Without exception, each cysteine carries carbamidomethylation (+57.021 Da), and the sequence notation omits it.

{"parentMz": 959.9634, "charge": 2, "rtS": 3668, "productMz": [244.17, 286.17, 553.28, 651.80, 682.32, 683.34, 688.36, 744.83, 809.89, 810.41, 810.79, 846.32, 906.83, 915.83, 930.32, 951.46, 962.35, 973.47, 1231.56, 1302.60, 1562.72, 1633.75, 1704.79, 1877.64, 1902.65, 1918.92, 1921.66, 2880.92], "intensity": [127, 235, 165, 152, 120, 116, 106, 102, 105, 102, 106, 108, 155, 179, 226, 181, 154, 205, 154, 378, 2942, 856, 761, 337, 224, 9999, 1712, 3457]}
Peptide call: TLAAPYAEEYKEQMFK
Probability correct: 0.99
Modifications: none; Elemental formula: C88H131N19O27S; Calculated mass: 1917.9183 Da; Mass error: -3.1 ppm; Share of listed intensity explained: 70%; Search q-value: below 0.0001; Measured neutral mass: 1917.912 Da; Residues whose order the peaks leave open: T1-L2, P5-Y6, Q13-K16
Annotated peaks:
* 286.17 = b3
* 553.28 = y4
* 651.80 = y10++
* 682.32 = y5
* 688.36 = b7
* 810.41 = y6
* 951.46 = prec-NH3++
* 973.47 = y7
* 1231.56 = y9
* 1302.60 = y10
* 1562.72 = y12
* 1633.75 = y13
* 1704.79 = y14
* 1918.92 = prec

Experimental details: The sample was digested using trypsin. The instrument in this experiment was timsTOF Pro.